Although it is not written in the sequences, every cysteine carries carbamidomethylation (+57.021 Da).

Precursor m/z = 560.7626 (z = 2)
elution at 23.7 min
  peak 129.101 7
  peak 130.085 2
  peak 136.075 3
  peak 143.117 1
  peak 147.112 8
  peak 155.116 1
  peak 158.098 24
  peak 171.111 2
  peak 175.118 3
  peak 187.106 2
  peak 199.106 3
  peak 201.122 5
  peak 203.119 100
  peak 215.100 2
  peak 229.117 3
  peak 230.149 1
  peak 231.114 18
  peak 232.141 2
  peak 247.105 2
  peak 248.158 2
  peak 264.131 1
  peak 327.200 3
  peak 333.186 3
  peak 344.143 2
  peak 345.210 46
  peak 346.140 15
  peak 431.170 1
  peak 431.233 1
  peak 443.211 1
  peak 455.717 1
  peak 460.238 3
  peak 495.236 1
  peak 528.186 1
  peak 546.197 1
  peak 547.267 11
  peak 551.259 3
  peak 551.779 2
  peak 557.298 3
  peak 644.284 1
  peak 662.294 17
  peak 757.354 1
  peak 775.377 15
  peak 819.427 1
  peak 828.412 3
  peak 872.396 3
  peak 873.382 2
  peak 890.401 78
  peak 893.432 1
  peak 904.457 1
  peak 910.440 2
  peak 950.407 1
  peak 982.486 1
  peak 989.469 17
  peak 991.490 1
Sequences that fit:
#1 MVDLDSDPTK: firm, 99%
PTMs: none
Molecular formula: C46H77N11O19S
Monoisotopic mass: 1119.5118 Da
Intensity explained: 85%
Bonds covered: 9 of 9
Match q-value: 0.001
Precursor neutral mass: 1119.511 Da
Termini: one end was not made by the enzyme
Fragment annotation: y1 at 147.112, y2 at 248.158, y3 at 345.210, y4 at 460.238, y5 at 547.267, y6 at 662.294, y7 at 775.377, y8 at 890.401, y9 at 989.469, y9++ at 495.236, b2 at 231.114, b3 at 346.140, y1-H2O at 129.101, y1-NH3 at 130.085, y2-H2O at 230.149, y3-H2O at 327.200, y4-NH3 at 443.211, y6-H2O at 644.284, y8-H2O at 872.396, y8-NH3 at 873.382, a2 at 203.119, PT-CO internal at 171.111, VD-CO internal at 187.106, PT internal at 199.106, DL-CO internal at 201.122, VD internal at 215.100, DL internal at 229.117, DLD internal at 344.143

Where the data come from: Cleavage enzyme: trypsin. Peptides were fragmented with HCD and the spectra were recorded on Orbitrap Exploris 480.